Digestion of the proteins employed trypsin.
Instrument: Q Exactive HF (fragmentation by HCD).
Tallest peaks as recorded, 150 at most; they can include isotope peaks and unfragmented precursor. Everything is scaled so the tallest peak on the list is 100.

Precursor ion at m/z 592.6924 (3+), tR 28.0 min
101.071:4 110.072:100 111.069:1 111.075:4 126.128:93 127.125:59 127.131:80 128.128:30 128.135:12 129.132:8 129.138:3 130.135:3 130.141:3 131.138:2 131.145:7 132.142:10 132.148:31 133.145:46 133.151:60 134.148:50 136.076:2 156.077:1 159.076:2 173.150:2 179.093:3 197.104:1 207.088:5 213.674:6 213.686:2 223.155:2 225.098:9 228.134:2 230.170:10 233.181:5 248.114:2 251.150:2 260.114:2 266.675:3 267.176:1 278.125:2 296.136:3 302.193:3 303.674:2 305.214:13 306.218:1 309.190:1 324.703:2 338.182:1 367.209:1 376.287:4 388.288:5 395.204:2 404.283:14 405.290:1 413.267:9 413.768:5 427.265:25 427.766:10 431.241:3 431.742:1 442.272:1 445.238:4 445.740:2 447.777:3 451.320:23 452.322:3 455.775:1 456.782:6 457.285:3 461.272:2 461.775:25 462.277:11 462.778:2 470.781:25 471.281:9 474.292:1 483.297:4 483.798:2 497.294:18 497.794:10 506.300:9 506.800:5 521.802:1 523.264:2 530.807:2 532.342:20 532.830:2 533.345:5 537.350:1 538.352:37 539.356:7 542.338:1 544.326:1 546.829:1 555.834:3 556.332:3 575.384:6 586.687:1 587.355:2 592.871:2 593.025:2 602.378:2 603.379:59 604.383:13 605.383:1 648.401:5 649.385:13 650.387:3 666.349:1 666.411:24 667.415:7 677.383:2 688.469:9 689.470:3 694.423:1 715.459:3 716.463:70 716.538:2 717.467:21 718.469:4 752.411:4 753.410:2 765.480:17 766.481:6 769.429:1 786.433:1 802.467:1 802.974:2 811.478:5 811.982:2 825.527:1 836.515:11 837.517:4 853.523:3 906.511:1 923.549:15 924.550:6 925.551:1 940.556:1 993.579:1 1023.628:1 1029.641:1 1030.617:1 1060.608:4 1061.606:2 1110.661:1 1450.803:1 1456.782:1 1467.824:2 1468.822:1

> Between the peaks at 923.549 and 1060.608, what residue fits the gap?
Taking the difference yields 137.059, in agreement with histidine (H), residue mass 137.059.

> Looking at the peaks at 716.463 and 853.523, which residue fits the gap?
Between the peaks lies a gap of 137.060, matching histidine (H), for which the residue mass is 137.059.

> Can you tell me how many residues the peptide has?
Peptide length = 11 residues.

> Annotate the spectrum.
451.320: y1 +K[+304.2071]; 538.352: y2 +S; 666.411: y3 +Q; 765.480: y4 +V; 836.515: y5 +A; 923.549: y6 +S; 1060.608: y7 +H; 530.807: y7++; 587.355: y8++ +L; 404.283: b1 +[+304.2071]-V; 532.342: b2 +Q; 603.379: b3 +A; 716.463: b4 +L; 853.523: b5 +H; 427.265: b5++; 940.556: b6 +S; 470.781: b6++; 506.300: b7++ +A; 1110.661: b8 +V; 555.834: b8++; 648.401: y3-H2O; 649.385: y3-NH3; 324.703: y3-H2O++; 521.802: y7-H2O++; 461.775: b6-H2O++; 993.579: b7-H2O; 497.294: b7-H2O++; 546.829: b8-H2O++; 376.287: a1; 575.384: a3; 688.469: a4; 825.527: a5; 586.687: precursor-H2O+++; 159.076: int(SA); 197.104: int(HS-CO); 207.088: int(HS-H2O); 223.155: int(LH-CO); 225.098: int(HS); 228.134: int(VQ); 251.150: int(LH); 278.125: int(HSA-H2O); 296.136: int(HSA); 338.182: int(LHS); 395.204: int(HSAV); 101.071: immonium Q; 110.072: immonium H; 305.214: cleaved tag; 126.128: reporter ion; 127.125: reporter ion; 127.131: reporter ion; 128.128: reporter ion; 128.135: reporter ion; 129.132: reporter ion; 129.138: reporter ion; 130.135: reporter ion; 130.141: reporter ion; 131.138: reporter ion; 131.145: reporter ion; 132.142: reporter ion; 132.148: reporter ion; 133.145: reporter ion; 133.151: reporter ion; 134.148: reporter ion; 111.075: immonium H 13C; 306.218: cleaved tag 13C; 405.290: b1 13C; 427.766: b5++ 13C; 452.322: y1 13C; 462.277: b6-H2O++ 13C; 462.778: b6-H2O++ 13C2; 471.281: b6++ 13C; 497.794: b7-H2O++ 13C; 506.800: b7++ 13C; 533.345: b2 13C; 539.356: y2 13C; 556.332: b8++ 13C; 604.383: b3 13C; 605.383: b3 13C2; 650.387: y3-NH3 13C; 667.415: y3 13C; 689.470: a4 13C; 717.467: b4 13C; 718.469: b4 13C2; 766.481: y4 13C; 837.517: y5 13C; 924.550: y6 13C; 925.551: y6 13C2; 1061.606: y7 13C

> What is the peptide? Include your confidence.
  [+304.2071]-VQALHSAVQSK[+304.2071] (prob. 0.99)